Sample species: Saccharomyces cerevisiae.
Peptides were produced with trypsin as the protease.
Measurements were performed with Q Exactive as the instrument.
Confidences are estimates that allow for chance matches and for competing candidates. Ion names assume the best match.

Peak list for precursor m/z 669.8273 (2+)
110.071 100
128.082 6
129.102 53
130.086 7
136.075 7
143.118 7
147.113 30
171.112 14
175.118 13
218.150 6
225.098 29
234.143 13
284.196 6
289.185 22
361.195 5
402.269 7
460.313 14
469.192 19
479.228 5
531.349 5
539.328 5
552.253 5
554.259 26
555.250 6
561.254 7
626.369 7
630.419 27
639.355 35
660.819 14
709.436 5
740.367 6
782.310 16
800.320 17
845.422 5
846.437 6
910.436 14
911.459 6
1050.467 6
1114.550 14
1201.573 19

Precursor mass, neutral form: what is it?
Taking the proton mass 1.00728 off the m/z and then multiplying by 2 gives 1337.640 Da.

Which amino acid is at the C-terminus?
Lysine, i.e. K.

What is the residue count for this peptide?
Peptide length = 12 residues.

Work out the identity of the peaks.
147.113 → y1 +K
218.150 → y2 +A
289.185 → y3 +A
402.269 → y4 +I
539.328 → y5 +H
1114.550 → y10
1201.573 → y11 +S
225.098 → b2 +HS
800.320 → b7
469.192 → b8²⁺ +H
1050.467 → b9 +I
561.254 → b10²⁺ +A
129.102 → y1-H2O
130.086 → y1-NH3
782.310 → b7-H2O
552.253 → b10-H2O²⁺
660.819 → prec-H2O²⁺
110.071 → imm H

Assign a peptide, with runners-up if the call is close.
HSEEMSVHIAAK (0.99)

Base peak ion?
The ion observed at m/z 110.071 is imm H. It represents the immonium ion of histidine.